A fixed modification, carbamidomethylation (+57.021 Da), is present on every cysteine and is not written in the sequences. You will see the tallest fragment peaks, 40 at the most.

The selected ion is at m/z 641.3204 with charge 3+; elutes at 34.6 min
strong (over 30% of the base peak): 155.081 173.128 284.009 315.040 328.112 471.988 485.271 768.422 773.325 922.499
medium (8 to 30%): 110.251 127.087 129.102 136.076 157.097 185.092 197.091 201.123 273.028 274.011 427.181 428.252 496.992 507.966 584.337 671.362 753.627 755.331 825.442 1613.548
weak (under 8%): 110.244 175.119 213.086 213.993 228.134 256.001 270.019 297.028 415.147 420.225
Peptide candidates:
- LSGTSPDDVQPGPSVGPPSK (prob. 0.90)
Chemical formula: C82H132N22O31
Precursor mass error: -1.8 ppm
Share of listed intensity explained: 58%
Cleavages seen: 9 of 19
Source protein: Nitric oxide synthase-interacting protein (NOSIP, Q9Y314)
Measured neutral mass: 1920.939 Da
Labelled peaks:
y4+	428.252
y5+	485.271
y6+	584.337
y7+	671.362
y8+	768.422
y9+	825.442
y10+	922.499
b2+	201.123
b8+	773.325
y1-H2O+	129.102
y3-H2O++	157.097
b8-H2O+	755.331
a2+	173.128
internal PG-CO	127.087
internal PG	155.081
internal SP	185.092
internal PD	213.086
internal VQ	228.134
internal PDD	328.112
internal SPDD	415.147
internal PDDV	427.181

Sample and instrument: The biological material was derived from Homo sapiens. How were the ions fragmented? By HCD.